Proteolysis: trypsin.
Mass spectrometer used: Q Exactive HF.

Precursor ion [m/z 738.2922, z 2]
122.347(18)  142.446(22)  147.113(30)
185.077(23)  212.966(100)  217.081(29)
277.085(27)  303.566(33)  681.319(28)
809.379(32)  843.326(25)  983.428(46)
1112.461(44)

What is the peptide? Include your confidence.
SEM[Oxidation]EC[Propionamide]QNQEYK (confidence 0.99)

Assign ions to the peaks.
147.113  y1
217.081  b2
277.085  int. EM[Oxidation]
681.319  y5
809.379  y6
983.428  y7
1112.461  y8

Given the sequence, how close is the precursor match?
From the calculated m/z, 738.2925, an error of -0.4 ppm follows.

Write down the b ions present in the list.
b2.